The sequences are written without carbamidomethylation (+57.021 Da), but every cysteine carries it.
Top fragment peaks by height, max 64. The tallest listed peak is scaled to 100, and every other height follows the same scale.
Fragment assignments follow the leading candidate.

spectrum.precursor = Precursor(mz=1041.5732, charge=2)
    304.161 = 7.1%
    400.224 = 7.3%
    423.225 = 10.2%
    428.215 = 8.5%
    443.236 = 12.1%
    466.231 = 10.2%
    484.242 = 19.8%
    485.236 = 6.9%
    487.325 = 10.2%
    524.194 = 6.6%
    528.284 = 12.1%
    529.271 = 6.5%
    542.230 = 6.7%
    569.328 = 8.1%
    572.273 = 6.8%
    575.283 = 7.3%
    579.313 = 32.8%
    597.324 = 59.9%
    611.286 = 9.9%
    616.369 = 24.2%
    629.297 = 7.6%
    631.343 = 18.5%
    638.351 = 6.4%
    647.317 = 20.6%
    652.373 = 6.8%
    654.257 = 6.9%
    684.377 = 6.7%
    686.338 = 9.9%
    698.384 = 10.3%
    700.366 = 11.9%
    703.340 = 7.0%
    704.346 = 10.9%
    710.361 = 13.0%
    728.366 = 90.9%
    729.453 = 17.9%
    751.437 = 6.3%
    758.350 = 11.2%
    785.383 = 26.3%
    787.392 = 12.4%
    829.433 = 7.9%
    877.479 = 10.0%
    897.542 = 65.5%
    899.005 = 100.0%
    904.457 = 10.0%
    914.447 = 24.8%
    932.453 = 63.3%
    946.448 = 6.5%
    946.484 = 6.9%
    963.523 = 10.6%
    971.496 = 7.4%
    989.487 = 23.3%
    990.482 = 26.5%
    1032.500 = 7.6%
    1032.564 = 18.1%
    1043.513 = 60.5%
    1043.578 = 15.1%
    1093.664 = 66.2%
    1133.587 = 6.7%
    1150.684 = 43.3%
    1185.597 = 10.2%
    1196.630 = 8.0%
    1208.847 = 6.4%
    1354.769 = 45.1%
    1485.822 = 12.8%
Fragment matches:
  487.33 y4
  616.37 y5 +E
  729.45 y6 +I
  897.54 y8 +PA
  1093.66 y10 +PV
  1150.68 y11 +G
  1354.77 y13 +GF
  1485.82 y14 +M
  899.01 y17 2+ +PTI
  963.52 y18 2+ +E
  484.24 b5
  597.32 b6 +I
  728.37 b7 +M
  785.38 b8 +G
  932.45 b9 +F
  989.49 b10 +G
  1185.60 b12 +PV
  466.23 b5-H2O
  579.31 b6-H2O
  710.36 b7-H2O
  914.45 b9-H2O
  569.33 a6
  700.37 a7
  904.46 a9
  1032.56 precursor-H2O 2+
  428.22 internal-AIEN
  443.24 internal-PTIM
  638.35 internal-PAIENL
Leading candidate: GVEPTIMGFGPVPAIENLLK - 50%; GVEPTLMGFGPVPAIENLLK - 50%
Leucine and isoleucine cannot be told apart here.
Neutral mass: 2081.132 Da

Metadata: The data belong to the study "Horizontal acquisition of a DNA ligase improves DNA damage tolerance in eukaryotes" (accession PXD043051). Material from Adineta vaga was analysed. The sample: material: whole animal soluble protein extract. Proteins were proteolysed with trypsin. The data come from timsTOF Pro.